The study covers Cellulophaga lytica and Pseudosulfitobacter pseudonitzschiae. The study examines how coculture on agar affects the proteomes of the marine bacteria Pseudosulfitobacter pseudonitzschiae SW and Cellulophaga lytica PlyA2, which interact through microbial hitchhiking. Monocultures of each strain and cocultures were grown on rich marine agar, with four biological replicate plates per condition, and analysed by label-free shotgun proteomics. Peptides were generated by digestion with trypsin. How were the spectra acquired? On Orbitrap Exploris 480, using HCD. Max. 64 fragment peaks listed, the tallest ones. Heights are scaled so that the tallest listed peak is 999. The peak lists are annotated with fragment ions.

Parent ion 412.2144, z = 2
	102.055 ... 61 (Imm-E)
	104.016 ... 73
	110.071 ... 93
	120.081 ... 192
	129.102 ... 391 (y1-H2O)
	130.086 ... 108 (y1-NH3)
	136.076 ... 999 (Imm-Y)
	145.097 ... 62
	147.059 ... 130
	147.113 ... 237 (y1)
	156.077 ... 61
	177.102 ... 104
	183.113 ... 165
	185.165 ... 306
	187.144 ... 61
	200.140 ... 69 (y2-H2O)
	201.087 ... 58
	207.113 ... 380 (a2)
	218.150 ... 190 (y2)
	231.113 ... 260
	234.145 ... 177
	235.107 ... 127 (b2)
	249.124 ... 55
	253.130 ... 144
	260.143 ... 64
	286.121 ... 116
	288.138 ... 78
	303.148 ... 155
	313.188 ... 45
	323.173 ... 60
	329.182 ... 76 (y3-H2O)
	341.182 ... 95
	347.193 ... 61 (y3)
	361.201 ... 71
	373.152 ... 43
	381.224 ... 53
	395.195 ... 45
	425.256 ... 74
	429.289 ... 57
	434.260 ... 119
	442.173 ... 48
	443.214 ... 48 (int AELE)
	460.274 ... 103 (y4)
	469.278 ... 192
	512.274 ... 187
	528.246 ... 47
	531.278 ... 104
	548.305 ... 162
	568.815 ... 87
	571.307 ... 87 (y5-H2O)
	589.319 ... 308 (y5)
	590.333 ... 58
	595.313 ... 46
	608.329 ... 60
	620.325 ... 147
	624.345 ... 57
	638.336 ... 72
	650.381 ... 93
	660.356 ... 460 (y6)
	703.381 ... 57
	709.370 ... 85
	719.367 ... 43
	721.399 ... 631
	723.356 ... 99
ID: YAELEAK - firm, 99%
Mods: none
Chemical formula: C37H58N8O13
Calculated mass: 822.4123 Da
Error: +2.3 ppm
Intensity explained: 41%
Backbone bonds with an ion: 6 of 6
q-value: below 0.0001
Source protein: OmpA/MotB domain protein (Celly_2774, F0RB14)
Observed mass: 822.414 Da
Residues whose order the peaks leave open: none